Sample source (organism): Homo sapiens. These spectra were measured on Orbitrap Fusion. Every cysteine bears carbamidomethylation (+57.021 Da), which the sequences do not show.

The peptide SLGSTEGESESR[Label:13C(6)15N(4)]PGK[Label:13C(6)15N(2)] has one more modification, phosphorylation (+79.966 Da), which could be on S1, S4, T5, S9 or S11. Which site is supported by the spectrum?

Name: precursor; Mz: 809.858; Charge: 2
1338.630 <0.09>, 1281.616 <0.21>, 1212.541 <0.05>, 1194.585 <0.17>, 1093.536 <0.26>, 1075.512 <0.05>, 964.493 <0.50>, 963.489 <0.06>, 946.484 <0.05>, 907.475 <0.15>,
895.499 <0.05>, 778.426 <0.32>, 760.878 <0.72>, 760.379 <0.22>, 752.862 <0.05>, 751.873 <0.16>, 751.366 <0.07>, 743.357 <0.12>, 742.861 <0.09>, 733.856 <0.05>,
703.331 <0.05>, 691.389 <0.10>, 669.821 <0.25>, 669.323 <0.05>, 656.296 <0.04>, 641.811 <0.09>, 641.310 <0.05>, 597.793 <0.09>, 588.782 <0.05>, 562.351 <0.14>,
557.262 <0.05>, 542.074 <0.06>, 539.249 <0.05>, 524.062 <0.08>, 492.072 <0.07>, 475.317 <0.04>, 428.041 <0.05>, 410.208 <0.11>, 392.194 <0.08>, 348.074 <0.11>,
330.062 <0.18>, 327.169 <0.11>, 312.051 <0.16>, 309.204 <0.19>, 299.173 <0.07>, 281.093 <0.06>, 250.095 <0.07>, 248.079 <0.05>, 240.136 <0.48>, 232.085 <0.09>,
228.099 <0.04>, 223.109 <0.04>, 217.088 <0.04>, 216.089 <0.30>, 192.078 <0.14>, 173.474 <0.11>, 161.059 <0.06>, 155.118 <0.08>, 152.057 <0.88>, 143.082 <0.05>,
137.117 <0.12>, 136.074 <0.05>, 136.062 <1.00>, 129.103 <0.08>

Looking at y_13++ at 669.821, y_12 at 1281.616 and y_13 at 1338.630, the match is with S1, not with S4. S1 fits y_13++ at 669.821, y_11 at 1194.585 and y_12 at 1281.616; the alternative, T5, fails to. Supporting ion data: y_7 at 778.426, y_9 at 964.493 and y_10 at 1093.536. Fit: S1, not S9. The site is S1, that is, S[Phospho]LGSTEGESESR[Label:13C(6)15N(4)]PGK[Label:13C(6)15N(2)].

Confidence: 99%
Peaks accounted for: {"y_1-H2O": 137.117, "internal ES": 217.088, "b_3-H3PO4": 240.136, "b_2": 281.093, "y_3": 309.204, "b_4-H3PO4": 327.169, "y_4": 475.317, "b_6-H3PO4": 557.262, "y_5": 562.351, "y_11-H2O++": 588.782, "y_11++": 597.793, "y_12++": 641.310, "y_13++": 669.821, "y_6": 691.389, "precursor-H3PO4++": 760.878, "y_7": 778.426, "y_8": 907.475, "y_9-H2O": 946.484, "y_9": 964.493, "y_10-H2O": 1075.512, "y_10": 1093.536, "y_11": 1194.585, "b_12-H3PO4": 1212.541, "y_12": 1281.616, "y_13": 1338.630}